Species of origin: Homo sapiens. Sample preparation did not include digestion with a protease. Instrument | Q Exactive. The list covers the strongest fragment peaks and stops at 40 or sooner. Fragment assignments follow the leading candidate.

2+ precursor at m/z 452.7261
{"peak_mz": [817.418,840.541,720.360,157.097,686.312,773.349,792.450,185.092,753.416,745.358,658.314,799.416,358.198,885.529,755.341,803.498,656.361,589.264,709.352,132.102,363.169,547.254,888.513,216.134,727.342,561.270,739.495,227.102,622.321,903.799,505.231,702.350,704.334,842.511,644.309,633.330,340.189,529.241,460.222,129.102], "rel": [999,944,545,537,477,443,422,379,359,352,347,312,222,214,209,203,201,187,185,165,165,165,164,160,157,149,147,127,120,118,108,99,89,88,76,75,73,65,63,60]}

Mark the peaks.
132.10 (y1) | 358.20 (y3) | 505.23 (y4) | 633.33 (y5) | 720.36 (y6) | 817.42 (y7) | 185.09 (b2) | 547.25 (b5) | 644.31 (b6) | 773.35 (b7) | 340.19 (y3-H2O) | 656.36 (y6-CH4SO) | 702.35 (y6-H2O) | 753.42 (y7-CH4SO) | 529.24 (b5-H2O) | 709.35 (b7-CH4SO) | 755.34 (b7-H2O) | 157.10 (a2) | 745.36 (a7) | 216.13 (internal SK) | 227.10 (internal PE) | 363.17 (internal SKM[+15.9949]) | 460.22 (internal PSKM[+15.9949])

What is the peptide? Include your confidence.
SPSKM[+15.9949]PEI 99%

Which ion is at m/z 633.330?
m/z 633.330 corresponds to y5, i.e. the last 5 residues (KMPEI), charge 1+.

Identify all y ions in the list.
y1, y3, y4, y5, y6 and y7.